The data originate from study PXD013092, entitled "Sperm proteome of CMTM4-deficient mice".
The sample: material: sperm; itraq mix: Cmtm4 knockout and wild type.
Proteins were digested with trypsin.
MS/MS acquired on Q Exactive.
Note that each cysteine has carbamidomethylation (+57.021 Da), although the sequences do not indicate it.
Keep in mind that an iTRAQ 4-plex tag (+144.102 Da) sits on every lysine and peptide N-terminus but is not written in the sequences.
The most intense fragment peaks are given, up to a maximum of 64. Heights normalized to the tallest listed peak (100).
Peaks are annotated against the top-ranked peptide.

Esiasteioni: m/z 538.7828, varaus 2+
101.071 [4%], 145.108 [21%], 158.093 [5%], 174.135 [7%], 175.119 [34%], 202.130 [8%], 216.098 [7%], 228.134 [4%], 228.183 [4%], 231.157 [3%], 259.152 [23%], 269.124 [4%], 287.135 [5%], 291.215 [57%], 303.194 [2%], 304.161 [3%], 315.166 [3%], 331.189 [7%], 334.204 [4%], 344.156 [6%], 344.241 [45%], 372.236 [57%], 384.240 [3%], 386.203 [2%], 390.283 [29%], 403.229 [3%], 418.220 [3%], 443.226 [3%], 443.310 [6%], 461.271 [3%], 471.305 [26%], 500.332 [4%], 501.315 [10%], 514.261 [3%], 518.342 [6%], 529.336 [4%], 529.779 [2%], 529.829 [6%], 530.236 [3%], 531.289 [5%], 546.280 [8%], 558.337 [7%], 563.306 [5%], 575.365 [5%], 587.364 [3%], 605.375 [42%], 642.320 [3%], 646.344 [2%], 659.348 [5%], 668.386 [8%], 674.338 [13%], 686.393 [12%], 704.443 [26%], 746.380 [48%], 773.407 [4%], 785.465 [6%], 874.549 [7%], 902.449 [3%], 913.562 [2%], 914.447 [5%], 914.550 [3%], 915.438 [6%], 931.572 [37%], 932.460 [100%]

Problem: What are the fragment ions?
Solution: 175.119 (y1) | 304.161 (y2) | 403.229 (y3) | 531.289 (y4) | 659.348 (y5) | 746.380 (y6) | 331.189 (b1) | 418.220 (b2) | 546.280 (b3) | 674.338 (b4) | 773.407 (b5) | 902.449 (b6) | 158.093 (y1-NH3) | 287.135 (y2-NH3) | 386.203 (y3-NH3) | 514.261 (y4-NH3) | 642.320 (y5-NH3) | 303.194 (a1) | 646.344 (a4) | 529.779 (parent-H2O++) | 344.156 (internal SQQ) | 443.226 (internal SQQV) | 101.071 (immonium Q) | 145.108 (intact tag)

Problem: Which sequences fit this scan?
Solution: WSQQVER - 0.99

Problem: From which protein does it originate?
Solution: Transmembrane protein 41B (Tmem41b, Q8K1A5), residues 186 to 192.

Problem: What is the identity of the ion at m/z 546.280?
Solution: m/z 546.280 is b3: the first 3 residues (WSQ), charge 1+.

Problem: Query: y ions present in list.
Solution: y1, y2, y3, y4, y5 and y6.